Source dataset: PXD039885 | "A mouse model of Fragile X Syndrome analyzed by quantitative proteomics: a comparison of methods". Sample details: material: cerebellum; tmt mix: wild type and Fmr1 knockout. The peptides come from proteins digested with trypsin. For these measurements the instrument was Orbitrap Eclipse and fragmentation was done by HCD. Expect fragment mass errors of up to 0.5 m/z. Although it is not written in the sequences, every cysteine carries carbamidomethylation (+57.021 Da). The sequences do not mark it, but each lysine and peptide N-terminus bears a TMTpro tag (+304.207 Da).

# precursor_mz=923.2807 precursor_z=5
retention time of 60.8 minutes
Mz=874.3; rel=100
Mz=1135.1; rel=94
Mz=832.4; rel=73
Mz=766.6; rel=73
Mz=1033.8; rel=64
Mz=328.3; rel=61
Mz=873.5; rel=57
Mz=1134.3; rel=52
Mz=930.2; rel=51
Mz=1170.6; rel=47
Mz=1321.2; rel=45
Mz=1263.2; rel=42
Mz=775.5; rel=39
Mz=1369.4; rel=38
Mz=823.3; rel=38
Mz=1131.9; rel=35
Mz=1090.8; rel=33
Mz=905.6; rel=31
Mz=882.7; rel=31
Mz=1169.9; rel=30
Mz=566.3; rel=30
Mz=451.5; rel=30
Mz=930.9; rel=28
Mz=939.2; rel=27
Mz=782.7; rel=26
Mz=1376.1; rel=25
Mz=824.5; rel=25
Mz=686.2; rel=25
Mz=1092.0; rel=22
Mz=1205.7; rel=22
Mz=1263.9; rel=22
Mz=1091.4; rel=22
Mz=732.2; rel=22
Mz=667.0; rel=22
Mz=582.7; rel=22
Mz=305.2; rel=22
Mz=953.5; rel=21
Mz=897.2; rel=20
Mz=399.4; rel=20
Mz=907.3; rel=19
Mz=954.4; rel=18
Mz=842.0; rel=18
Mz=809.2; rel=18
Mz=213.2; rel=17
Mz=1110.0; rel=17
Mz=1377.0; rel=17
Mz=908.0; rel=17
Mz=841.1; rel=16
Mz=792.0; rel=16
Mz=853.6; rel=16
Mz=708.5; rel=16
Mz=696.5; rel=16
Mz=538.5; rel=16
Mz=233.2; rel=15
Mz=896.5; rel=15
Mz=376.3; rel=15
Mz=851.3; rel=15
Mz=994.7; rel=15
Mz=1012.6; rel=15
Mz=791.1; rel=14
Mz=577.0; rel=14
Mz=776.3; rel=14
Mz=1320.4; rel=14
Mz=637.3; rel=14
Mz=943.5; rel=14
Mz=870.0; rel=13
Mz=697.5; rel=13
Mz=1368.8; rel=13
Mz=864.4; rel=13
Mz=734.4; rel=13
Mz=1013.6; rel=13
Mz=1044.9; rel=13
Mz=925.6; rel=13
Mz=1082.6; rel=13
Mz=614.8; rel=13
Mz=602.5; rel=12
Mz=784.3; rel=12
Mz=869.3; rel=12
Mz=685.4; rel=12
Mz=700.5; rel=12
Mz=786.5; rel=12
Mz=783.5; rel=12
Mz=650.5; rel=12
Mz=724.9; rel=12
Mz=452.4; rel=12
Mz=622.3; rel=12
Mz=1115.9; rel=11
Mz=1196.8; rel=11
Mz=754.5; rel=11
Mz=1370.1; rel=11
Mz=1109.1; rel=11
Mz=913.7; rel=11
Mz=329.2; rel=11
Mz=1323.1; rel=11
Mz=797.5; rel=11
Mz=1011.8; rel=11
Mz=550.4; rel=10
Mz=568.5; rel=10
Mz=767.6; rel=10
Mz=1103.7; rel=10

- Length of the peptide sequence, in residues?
  Number of residues: 40.

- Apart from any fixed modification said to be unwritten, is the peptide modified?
  Reportable modification: yes; oxidation on M2.

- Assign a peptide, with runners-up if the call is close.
  AM[Oxidation]AALTDHPYASLTLPDDAASDCLFLRPGLPGATPFLLHR
Conf.: 98%

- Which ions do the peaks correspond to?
  213.2: y3++; 538.5: y4; 685.4: y5; 823.3: y15++; 1090.8: y19++; 1134.3: y20++; 1169.9: y21++; 1320.4: y24++; 1368.8: y25++; 376.3: b1; 614.8: b9++; 696.5: b10++; 775.5: b12++; 882.7: b14++; 939.2: b15++; 566.3: a3 or b8++; 994.7: b7 or y9-NH3

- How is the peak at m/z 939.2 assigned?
  The identity of the m/z 939.2 peak is b15++: the first 15 residues (AMAALTDHPYASLTL), charge 2+.

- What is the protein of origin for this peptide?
  Putative hydrolase DDAH2 (Ddah2, Q99LD8), residues 198 to 237.

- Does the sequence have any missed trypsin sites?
  No, none.

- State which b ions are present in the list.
  b1, b9, b10, b12, b14 and b15.